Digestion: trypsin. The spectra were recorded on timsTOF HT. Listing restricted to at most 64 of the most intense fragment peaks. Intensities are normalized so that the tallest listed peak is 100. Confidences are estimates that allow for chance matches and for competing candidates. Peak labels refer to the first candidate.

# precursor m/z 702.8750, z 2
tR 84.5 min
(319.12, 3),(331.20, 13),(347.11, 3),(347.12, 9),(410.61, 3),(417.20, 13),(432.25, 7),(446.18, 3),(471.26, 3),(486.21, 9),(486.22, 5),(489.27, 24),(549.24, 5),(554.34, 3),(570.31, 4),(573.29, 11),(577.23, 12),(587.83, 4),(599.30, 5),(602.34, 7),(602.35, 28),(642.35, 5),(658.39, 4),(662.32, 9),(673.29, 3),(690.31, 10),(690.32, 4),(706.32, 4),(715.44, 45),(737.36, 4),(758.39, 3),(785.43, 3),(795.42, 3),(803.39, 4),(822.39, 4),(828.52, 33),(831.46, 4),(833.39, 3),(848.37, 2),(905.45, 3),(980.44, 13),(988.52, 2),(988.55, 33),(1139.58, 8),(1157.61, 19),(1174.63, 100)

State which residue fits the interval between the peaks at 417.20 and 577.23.
Here the gap is 160.03, a match for cysteine (C) with carbamidomethylation with its residue mass of 160.03.

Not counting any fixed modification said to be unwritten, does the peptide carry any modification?
Yes, it is modified: carbamidomethylation on C4.

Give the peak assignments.
331.20: y3 +PSK
432.25: y4 +T
489.27: y5 +G
602.35: y6 +L
715.44: y7 +I
828.52: y8 +I
988.55: y9 +C(+57.02)
1174.63: y10 +W
417.20: b3 +MVW
577.23: b4 +C(+57.02)
690.31: b5 +I
803.39: b6 +I
471.26: y5-H2O
1157.61: y10-NH3
549.24: a4
662.32: a5
319.12: int(WC(+57.02)-CO)
347.12: int(WC(+57.02))
573.29: int(WC(+57.02)II)

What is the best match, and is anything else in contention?
MVWC(+57.02)IILGTPSK
Estimated confidence: 99%

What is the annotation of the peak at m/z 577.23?
You are looking at b4 at m/z 577.23, which corresponds to the first 4 residues (MVWC), charge 1+.

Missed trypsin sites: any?
There are none.